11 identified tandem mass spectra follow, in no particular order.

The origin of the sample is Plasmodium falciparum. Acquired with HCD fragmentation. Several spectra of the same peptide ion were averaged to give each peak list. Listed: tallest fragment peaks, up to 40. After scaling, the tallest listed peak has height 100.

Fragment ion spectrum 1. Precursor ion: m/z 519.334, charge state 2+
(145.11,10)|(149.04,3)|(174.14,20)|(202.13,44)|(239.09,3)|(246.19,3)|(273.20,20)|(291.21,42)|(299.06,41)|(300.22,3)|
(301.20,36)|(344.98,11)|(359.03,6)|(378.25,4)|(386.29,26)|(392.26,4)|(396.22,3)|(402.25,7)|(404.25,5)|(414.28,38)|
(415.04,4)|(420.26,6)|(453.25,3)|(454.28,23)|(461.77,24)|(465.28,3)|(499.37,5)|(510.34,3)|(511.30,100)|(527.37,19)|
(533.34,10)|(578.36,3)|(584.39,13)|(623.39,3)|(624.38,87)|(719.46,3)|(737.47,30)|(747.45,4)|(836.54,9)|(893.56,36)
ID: [iTRAQ4plex]-GVILGYK[iTRAQ4plex]
Estimated confidence: 99%
PTMs: an iTRAQ 4-plex tag on the N-terminus and an iTRAQ 4-plex tag on K7 | Share of listed intensity explained: 74%
Fragment ions:
(145.11,10) "tag ion"|(149.04,3) "unassigned"|(174.14,20) "a1"|(202.13,44) "b1"|(239.09,3) "unassigned"|(246.19,3) "unassigned"|(273.20,20) "a2"|(291.21,42) "y1"|(299.06,41) "unassigned"|(300.22,3) "unassigned"|
(301.20,36) "b2"|(344.98,11) "unassigned"|(359.03,6) "unassigned"|(378.25,4) "unassigned"|(386.29,26) "a3"|(392.26,4) "unassigned"|(396.22,3) "unassigned"|(402.25,7) "unassigned"|(404.25,5) "unassigned"|(414.28,38) "b3"|
(415.04,4) "unassigned"|(420.26,6) "unassigned"|(453.25,3) "unassigned"|(454.28,23) "y2"|(461.77,24) "unassigned"|(465.28,3) "unassigned"|(499.37,5) "a4"|(510.34,3) "unassigned"|(511.30,100) "y3"|(527.37,19) "b4"|
(533.34,10) "unassigned"|(578.36,3) "unassigned"|(584.39,13) "b5"|(623.39,3) "unassigned"|(624.38,87) "y4"|(719.46,3) "a6"|(737.47,30) "y5"|(747.45,4) "b6"|(836.54,9) "y6"|(893.56,36) "unassigned"

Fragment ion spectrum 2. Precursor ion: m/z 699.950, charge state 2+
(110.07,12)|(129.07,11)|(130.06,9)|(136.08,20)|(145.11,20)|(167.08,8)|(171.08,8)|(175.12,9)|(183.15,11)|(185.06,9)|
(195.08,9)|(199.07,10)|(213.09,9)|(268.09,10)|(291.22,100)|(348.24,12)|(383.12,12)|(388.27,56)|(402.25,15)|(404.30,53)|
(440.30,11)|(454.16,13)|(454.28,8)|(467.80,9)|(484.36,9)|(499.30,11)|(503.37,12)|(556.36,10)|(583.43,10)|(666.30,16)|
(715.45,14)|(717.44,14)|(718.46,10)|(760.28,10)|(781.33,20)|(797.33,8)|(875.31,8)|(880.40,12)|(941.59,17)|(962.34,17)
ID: [iTRAQ4plex]-IISPINNVLK[iTRAQ4plex]
Estimated confidence: 90%
PTMs: an iTRAQ 4-plex tag on the N-terminus and an iTRAQ 4-plex tag on K10 | Share of listed intensity explained: 33% | From protein: Putative histone-lysine N-methyltransferase 1 (SET1, C6KTD2)
Fragment ions:
(110.07,12) "unassigned"|(129.07,11) "unassigned"|(130.06,9) "unassigned"|(136.08,20) "unassigned"|(145.11,20) "tag ion"|(167.08,8) "unassigned"|(171.08,8) "unassigned"|(175.12,9) "unassigned"|(183.15,11) "unassigned"|(185.06,9) "unassigned"|
(195.08,9) "unassigned"|(199.07,10) "unassigned"|(213.09,9) "unassigned"|(268.09,10) "unassigned"|(291.22,100) "y1"|(348.24,12) "unassigned"|(383.12,12) "unassigned"|(388.27,56) "unassigned"|(402.25,15) "unassigned"|(404.30,53) "y2"|
(440.30,11) "b3-H2O"|(454.16,13) "unassigned"|(454.28,8) "unassigned"|(467.80,9) "unassigned"|(484.36,9) "unassigned"|(499.30,11) "unassigned"|(503.37,12) "y3"|(556.36,10) "unassigned"|(583.43,10) "unassigned"|(666.30,16) "unassigned"|
(715.45,14) "unassigned"|(717.44,14) "unassigned"|(718.46,10) "unassigned"|(760.28,10) "unassigned"|(781.33,20) "unassigned"|(797.33,8) "unassigned"|(875.31,8) "unassigned"|(880.40,12) "unassigned"|(941.59,17) "y7"|(962.34,17) "unassigned"

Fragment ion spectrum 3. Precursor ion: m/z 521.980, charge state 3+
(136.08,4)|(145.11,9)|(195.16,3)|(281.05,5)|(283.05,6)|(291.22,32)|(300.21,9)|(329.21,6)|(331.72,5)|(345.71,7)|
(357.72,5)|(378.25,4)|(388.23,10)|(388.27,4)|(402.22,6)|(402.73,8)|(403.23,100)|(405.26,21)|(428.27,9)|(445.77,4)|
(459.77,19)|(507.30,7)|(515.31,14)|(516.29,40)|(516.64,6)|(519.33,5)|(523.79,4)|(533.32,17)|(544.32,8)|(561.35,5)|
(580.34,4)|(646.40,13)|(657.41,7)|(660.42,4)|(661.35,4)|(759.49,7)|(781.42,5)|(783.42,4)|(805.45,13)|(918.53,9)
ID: [iTRAQ4plex]-K[iTRAQ4plex]IC[Carbamidomethyl]DLIQNK[iTRAQ4plex]
Estimated confidence: 99%
PTMs: an iTRAQ 4-plex tag on the N-terminus, an iTRAQ 4-plex tag on K1, carbamidomethylation on C3 and an iTRAQ 4-plex tag on K9 | Share of listed intensity explained: 61%
Fragment ions:
(136.08,4) "unassigned"|(145.11,9) "tag ion"|(195.16,3) "unassigned"|(281.05,5) "unassigned"|(283.05,6) "unassigned"|(291.22,32) "y1"|(300.21,9) "unassigned"|(329.21,6) "unassigned"|(331.72,5) "unassigned"|(345.71,7) "b3++"|
(357.72,5) "unassigned"|(378.25,4) "unassigned"|(388.23,10) "y2-NH3"|(388.27,4) "unassigned"|(402.22,6) "unassigned"|(402.73,8) "unassigned"|(403.23,100) "b4++"|(405.26,21) "y2"|(428.27,9) "unassigned"|(445.77,4) "unassigned"|
(459.77,19) "b5++"|(507.30,7) "unassigned"|(515.31,14) "y3-H2O"|(516.29,40) "unassigned"|(516.64,6) "unassigned"|(519.33,5) "unassigned"|(523.79,4) "unassigned"|(533.32,17) "y3"|(544.32,8) "unassigned"|(561.35,5) "unassigned"|
(580.34,4) "b7++"|(646.40,13) "y4"|(657.41,7) "unassigned"|(660.42,4) "unassigned"|(661.35,4) "unassigned"|(759.49,7) "y5"|(781.42,5) "unassigned"|(783.42,4) "unassigned"|(805.45,13) "b4"|(918.53,9) "b5"

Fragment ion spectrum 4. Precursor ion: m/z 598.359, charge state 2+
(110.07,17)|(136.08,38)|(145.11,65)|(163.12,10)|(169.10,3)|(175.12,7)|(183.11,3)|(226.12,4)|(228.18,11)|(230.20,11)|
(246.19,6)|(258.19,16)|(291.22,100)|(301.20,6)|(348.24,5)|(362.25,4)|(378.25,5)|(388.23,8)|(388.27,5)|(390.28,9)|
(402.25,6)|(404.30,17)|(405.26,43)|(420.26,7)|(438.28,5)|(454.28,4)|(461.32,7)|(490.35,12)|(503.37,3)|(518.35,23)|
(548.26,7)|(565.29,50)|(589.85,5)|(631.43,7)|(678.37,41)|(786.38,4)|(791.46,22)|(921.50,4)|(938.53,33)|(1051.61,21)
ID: [iTRAQ4plex]-IFLLC[Carbamidomethyl]NK[iTRAQ4plex]
Estimated confidence: 99%
PTMs: an iTRAQ 4-plex tag on the N-terminus, carbamidomethylation on C5 and an iTRAQ 4-plex tag on K7 | Share of listed intensity explained: 68%
Fragment ions:
(110.07,17) "unassigned"|(136.08,38) "unassigned"|(145.11,65) "tag ion"|(163.12,10) "unassigned"|(169.10,3) "unassigned"|(175.12,7) "unassigned"|(183.11,3) "unassigned"|(226.12,4) "unassigned"|(228.18,11) "unassigned"|(230.20,11) "a1"|
(246.19,6) "unassigned"|(258.19,16) "b1"|(291.22,100) "y1"|(301.20,6) "unassigned"|(348.24,5) "unassigned"|(362.25,4) "unassigned"|(378.25,5) "unassigned"|(388.23,8) "y2-NH3"|(388.27,5) "unassigned"|(390.28,9) "unassigned"|
(402.25,6) "unassigned"|(404.30,17) "unassigned"|(405.26,43) "b2"|(420.26,7) "unassigned"|(438.28,5) "unassigned"|(454.28,4) "unassigned"|(461.32,7) "unassigned"|(490.35,12) "a3"|(503.37,3) "unassigned"|(518.35,23) "b3"|
(548.26,7) "y3-NH3"|(565.29,50) "y3"|(589.85,5) "precursor-NH3++"|(631.43,7) "b4"|(678.37,41) "y4"|(786.38,4) "unassigned"|(791.46,22) "b5"|(921.50,4) "y6-NH3"|(938.53,33) "y6"|(1051.61,21) "unassigned"

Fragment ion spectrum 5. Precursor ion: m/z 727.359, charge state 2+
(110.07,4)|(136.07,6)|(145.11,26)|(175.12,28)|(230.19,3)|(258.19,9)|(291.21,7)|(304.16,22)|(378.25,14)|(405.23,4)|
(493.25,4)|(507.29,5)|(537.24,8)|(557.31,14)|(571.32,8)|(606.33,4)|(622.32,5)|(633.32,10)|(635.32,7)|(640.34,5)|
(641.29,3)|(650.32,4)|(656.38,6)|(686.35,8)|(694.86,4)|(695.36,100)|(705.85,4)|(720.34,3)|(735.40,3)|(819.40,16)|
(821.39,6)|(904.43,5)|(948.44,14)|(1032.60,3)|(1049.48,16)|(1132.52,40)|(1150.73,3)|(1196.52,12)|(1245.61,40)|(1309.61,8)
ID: [iTRAQ4plex]-LM[Oxidation]TEWTVEER
Estimated confidence: 99%
PTMs: an iTRAQ 4-plex tag on the N-terminus and oxidation on M2 | Share of listed intensity explained: 66%
Fragment ions:
(110.07,4) "unassigned"|(136.07,6) "unassigned"|(145.11,26) "tag ion"|(175.12,28) "y1"|(230.19,3) "a1"|(258.19,9) "b1"|(291.21,7) "unassigned"|(304.16,22) "y2"|(378.25,14) "unassigned"|(405.23,4) "b2"|
(493.25,4) "unassigned"|(507.29,5) "unassigned"|(537.24,8) "unassigned"|(557.31,14) "unassigned"|(571.32,8) "b4-CH4SO"|(606.33,4) "unassigned"|(622.32,5) "unassigned"|(633.32,10) "y5"|(635.32,7) "b4"|(640.34,5) "unassigned"|
(641.29,3) "unassigned"|(650.32,4) "unassigned"|(656.38,6) "unassigned"|(686.35,8) "unassigned"|(694.86,4) "unassigned"|(695.36,100) "precursor-CH4SO++"|(705.85,4) "unassigned"|(720.34,3) "unassigned"|(735.40,3) "unassigned"|(819.40,16) "y6"|
(821.39,6) "b5"|(904.43,5) "b6-H2O"|(948.44,14) "y7"|(1032.60,3) "unassigned"|(1049.48,16) "y8"|(1132.52,40) "y9-CH4SO"|(1150.73,3) "unassigned"|(1196.52,12) "y9"|(1245.61,40) "unassigned"|(1309.61,8) "unassigned"

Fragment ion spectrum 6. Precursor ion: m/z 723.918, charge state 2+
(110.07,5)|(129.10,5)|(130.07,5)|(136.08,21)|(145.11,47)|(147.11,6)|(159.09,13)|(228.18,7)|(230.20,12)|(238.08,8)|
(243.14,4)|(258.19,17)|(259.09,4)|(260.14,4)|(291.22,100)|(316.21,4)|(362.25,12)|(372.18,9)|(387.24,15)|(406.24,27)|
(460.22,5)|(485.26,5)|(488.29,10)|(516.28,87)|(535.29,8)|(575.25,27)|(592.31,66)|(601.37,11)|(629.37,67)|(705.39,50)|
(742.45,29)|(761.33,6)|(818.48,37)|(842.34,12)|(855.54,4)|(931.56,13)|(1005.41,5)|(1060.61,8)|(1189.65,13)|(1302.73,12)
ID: [iTRAQ4plex]-IEEIIIGEDK[iTRAQ4plex]
Estimated confidence: 99%
PTMs: an iTRAQ 4-plex tag on the N-terminus and an iTRAQ 4-plex tag on K10 | Share of listed intensity explained: 80%
Fragment ions:
(110.07,5) "unassigned"|(129.10,5) "unassigned"|(130.07,5) "unassigned"|(136.08,21) "unassigned"|(145.11,47) "tag ion"|(147.11,6) "unassigned"|(159.09,13) "unassigned"|(228.18,7) "unassigned"|(230.20,12) "a1"|(238.08,8) "unassigned"|
(243.14,4) "int(EI)"|(258.19,17) "b1"|(259.09,4) "int(EE)"|(260.14,4) "unassigned"|(291.22,100) "y1"|(316.21,4) "unassigned"|(362.25,12) "unassigned"|(372.18,9) "int(EEI)"|(387.24,15) "b2"|(406.24,27) "y2"|
(460.22,5) "unassigned"|(485.26,5) "int(EEII)"|(488.29,10) "a3"|(516.28,87) "b3"|(535.29,8) "y3"|(575.25,27) "unassigned"|(592.31,66) "y4"|(601.37,11) "a4"|(629.37,67) "b4"|(705.39,50) "y5"|
(742.45,29) "b5"|(761.33,6) "unassigned"|(818.48,37) "y6"|(842.34,12) "unassigned"|(855.54,4) "b6"|(931.56,13) "y7"|(1005.41,5) "unassigned"|(1060.61,8) "y8"|(1189.65,13) "y9"|(1302.73,12) "unassigned"

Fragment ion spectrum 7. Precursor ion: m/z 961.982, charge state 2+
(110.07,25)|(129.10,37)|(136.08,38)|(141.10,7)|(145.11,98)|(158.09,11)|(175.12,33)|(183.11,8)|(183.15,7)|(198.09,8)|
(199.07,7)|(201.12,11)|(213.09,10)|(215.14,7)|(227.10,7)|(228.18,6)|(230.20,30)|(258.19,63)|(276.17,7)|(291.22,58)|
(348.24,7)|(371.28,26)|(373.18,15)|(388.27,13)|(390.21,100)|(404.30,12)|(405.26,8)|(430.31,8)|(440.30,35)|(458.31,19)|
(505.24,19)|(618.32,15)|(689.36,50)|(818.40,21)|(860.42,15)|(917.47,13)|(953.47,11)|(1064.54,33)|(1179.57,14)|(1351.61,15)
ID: [iTRAQ4plex]-IISNGDDFVEALDNTR
Estimated confidence: 99%
PTMs: an iTRAQ 4-plex tag on the N-terminus | Share of listed intensity explained: 71%
Fragment ions:
(110.07,25) "unassigned"|(129.10,37) "unassigned"|(136.08,38) "unassigned"|(141.10,7) "unassigned"|(145.11,98) "tag ion"|(158.09,11) "y1-NH3"|(175.12,33) "y1"|(183.11,8) "int(IS-H2O)"|(183.15,7) "unassigned"|(198.09,8) "unassigned"|
(199.07,7) "unassigned"|(201.12,11) "int(IS)"|(213.09,10) "unassigned"|(215.14,7) "unassigned"|(227.10,7) "unassigned"|(228.18,6) "unassigned"|(230.20,30) "a1"|(258.19,63) "b1"|(276.17,7) "y2"|(291.22,58) "unassigned"|
(348.24,7) "unassigned"|(371.28,26) "b2"|(373.18,15) "y3-NH3"|(388.27,13) "unassigned"|(390.21,100) "y3"|(404.30,12) "unassigned"|(405.26,8) "unassigned"|(430.31,8) "a3"|(440.30,35) "b3-H2O"|(458.31,19) "b3"|
(505.24,19) "y4"|(618.32,15) "y5"|(689.36,50) "y6"|(818.40,21) "y7"|(860.42,15) "unassigned"|(917.47,13) "y8"|(953.47,11) "precursor-NH3++"|(1064.54,33) "y9"|(1179.57,14) "y10"|(1351.61,15) "y12"

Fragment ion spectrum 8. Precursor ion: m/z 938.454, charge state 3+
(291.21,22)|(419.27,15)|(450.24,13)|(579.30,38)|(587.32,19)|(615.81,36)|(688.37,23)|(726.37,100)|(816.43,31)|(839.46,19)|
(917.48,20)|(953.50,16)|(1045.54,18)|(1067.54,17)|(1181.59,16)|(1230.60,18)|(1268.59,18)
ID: [iTRAQ4plex]-INTNTQTQNASNNSNNNIFC[Carbamidomethyl]QK[iTRAQ4plex]
Estimated confidence: 99%
PTMs: an iTRAQ 4-plex tag on the N-terminus, carbamidomethylation on C20 and an iTRAQ 4-plex tag on K22 | Share of listed intensity explained: 85%
Fragment ions:
(291.21,22) "y1"|(419.27,15) "y2"|(450.24,13) "unassigned"|(579.30,38) "y3"|(587.32,19) "b4"|(615.81,36) "unassigned"|(688.37,23) "b5"|(726.37,100) "y4"|(816.43,31) "b6"|(839.46,19) "y5"|
(917.48,20) "b7"|(953.50,16) "y6"|(1045.54,18) "b8"|(1067.54,17) "y7"|(1181.59,16) "y8"|(1230.60,18) "unassigned"|(1268.59,18) "y9"

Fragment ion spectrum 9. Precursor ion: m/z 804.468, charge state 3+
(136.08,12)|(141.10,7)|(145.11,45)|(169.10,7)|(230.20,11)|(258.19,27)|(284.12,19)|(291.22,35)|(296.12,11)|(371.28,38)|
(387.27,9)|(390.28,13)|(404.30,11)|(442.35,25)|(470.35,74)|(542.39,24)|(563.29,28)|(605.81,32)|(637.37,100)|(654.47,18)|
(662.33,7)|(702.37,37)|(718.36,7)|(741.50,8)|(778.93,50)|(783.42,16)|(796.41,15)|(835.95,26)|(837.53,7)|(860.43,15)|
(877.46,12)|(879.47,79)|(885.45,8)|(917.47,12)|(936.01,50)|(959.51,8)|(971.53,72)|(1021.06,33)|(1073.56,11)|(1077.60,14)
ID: [iTRAQ4plex]-IIVAISNPADVVVVSARPFGSR
Estimated confidence: 90%
PTMs: an iTRAQ 4-plex tag on the N-terminus | Share of listed intensity explained: 78% | From protein: Small ribosomal subunit protein uS2 (RPS2, Q8IJD4)
Fragment ions:
(136.08,12) "unassigned"|(141.10,7) "int(PA-CO)"|(145.11,45) "tag ion"|(169.10,7) "int(PA)"|(230.20,11) "a1"|(258.19,27) "b1"|(284.12,19) "int(PAD)"|(291.22,35) "unassigned"|(296.12,11) "unassigned"|(371.28,38) "b2"|
(387.27,9) "unassigned"|(390.28,13) "unassigned"|(404.30,11) "unassigned"|(442.35,25) "a3"|(470.35,74) "b3"|(542.39,24) "unassigned"|(563.29,28) "y5"|(605.81,32) "unassigned"|(637.37,100) "y12++"|(654.47,18) "b5"|
(662.33,7) "unassigned"|(702.37,37) "y6-NH3"|(718.36,7) "unassigned"|(741.50,8) "b6"|(778.93,50) "y15++"|(783.42,16) "unassigned"|(796.41,15) "unassigned"|(835.95,26) "y16++"|(837.53,7) "b7-H2O"|(860.43,15) "y8-NH3"|
(877.46,12) "y8"|(879.47,79) "y17++"|(885.45,8) "unassigned"|(917.47,12) "unassigned"|(936.01,50) "y18++"|(959.51,8) "y9-NH3"|(971.53,72) "y19++"|(1021.06,33) "y20++"|(1073.56,11) "unassigned"|(1077.60,14) "y21++"

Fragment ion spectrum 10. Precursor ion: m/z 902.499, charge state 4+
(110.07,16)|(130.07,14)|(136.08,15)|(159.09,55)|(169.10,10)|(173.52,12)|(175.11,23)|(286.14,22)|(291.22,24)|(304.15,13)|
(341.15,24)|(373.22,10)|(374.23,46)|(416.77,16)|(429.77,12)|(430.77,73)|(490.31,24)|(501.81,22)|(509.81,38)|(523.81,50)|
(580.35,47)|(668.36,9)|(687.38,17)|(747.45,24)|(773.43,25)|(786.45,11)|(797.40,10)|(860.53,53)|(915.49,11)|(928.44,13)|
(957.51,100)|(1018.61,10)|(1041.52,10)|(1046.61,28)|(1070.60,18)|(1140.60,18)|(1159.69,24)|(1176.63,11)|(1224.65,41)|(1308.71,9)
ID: [iTRAQ4plex]-K[iTRAQ4plex]AMQLWLPAGDTLLEMIVTHLPSPADAQK[iTRAQ4plex]
Estimated confidence: 90%
PTMs: an iTRAQ 4-plex tag on the N-terminus, an iTRAQ 4-plex tag on K1 and an iTRAQ 4-plex tag on K29 | Share of listed intensity explained: 71%
Fragment ions:
(110.07,16) "immonium H"|(130.07,14) "unassigned"|(136.08,15) "unassigned"|(159.09,55) "immonium W"|(169.10,10) "int(PA)"|(173.52,12) "unassigned"|(175.11,23) "unassigned"|(286.14,22) "unassigned"|(291.22,24) "y1"|(304.15,13) "unassigned"|
(341.15,24) "int(PAGD)"|(373.22,10) "unassigned"|(374.23,46) "b4++"|(416.77,16) "unassigned"|(429.77,12) "unassigned"|(430.77,73) "b5++"|(490.31,24) "y3"|(501.81,22) "unassigned"|(509.81,38) "unassigned"|(523.81,50) "b6++"|
(580.35,47) "b7++"|(668.36,9) "unassigned"|(687.38,17) "unassigned"|(747.45,24) "b4"|(773.43,25) "y6"|(786.45,11) "unassigned"|(797.40,10) "unassigned"|(860.53,53) "b5"|(915.49,11) "unassigned"|(928.44,13) "unassigned"|
(957.51,100) "y8"|(1018.61,10) "a6"|(1041.52,10) "unassigned"|(1046.61,28) "b6"|(1070.60,18) "y9"|(1140.60,18) "y20++"|(1159.69,24) "b7"|(1176.63,11) "unassigned"|(1224.65,41) "y22++"|(1308.71,9) "y11"

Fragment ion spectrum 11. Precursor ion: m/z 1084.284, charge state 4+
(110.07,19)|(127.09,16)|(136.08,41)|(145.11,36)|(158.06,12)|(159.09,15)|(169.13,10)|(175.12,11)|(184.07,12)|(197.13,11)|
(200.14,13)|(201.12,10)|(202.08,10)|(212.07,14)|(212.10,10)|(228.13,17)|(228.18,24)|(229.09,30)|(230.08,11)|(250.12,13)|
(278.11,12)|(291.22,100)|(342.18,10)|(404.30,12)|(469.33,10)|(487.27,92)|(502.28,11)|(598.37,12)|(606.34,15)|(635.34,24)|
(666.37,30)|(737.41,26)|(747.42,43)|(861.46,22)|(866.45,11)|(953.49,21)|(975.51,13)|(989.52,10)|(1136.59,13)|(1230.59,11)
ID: [iTRAQ4plex]-LNDFINNSFGDNNIFPVK[iTRAQ4plex]EYNNFVNYSEAFNNK[iTRAQ4plex]
Estimated confidence: 90%
PTMs: an iTRAQ 4-plex tag on the N-terminus, an iTRAQ 4-plex tag on K18 and an iTRAQ 4-plex tag on K33 | Share of listed intensity explained: 76%
Fragment ions:
(110.07,19) "unassigned"|(127.09,16) "unassigned"|(136.08,41) "immonium Y"|(145.11,36) "tag ion"|(158.06,12) "unassigned"|(159.09,15) "unassigned"|(169.13,10) "int(PV-CO)"|(175.12,11) "unassigned"|(184.07,12) "int(NS-H2O)"|(197.13,11) "int(PV)"|
(200.14,13) "int(IN-CO)"|(201.12,10) "unassigned"|(202.08,10) "int(NS)"|(212.07,14) "unassigned"|(212.10,10) "unassigned"|(228.13,17) "int(IN)"|(228.18,24) "unassigned"|(229.09,30) "int(NN)"|(230.08,11) "int(ND)"|(250.12,13) "int(YN-CO)"|
(278.11,12) "int(YN)"|(291.22,100) "y1"|(342.18,10) "int(INN)"|(404.30,12) "unassigned"|(469.33,10) "int(PVK[iTRAQ4plex])"|(487.27,92) "b3"|(502.28,11) "y3-NH3"|(598.37,12) "int(PVK[iTRAQ4plex]E)"|(606.34,15) "unassigned"|(635.34,24) "unassigned"|
(666.37,30) "y4"|(737.41,26) "y5"|(747.42,43) "b5"|(861.46,22) "b6"|(866.45,11) "y6"|(953.49,21) "y7"|(975.51,13) "b7"|(989.52,10) "unassigned"|(1136.59,13) "unassigned"|(1230.59,11) "y9"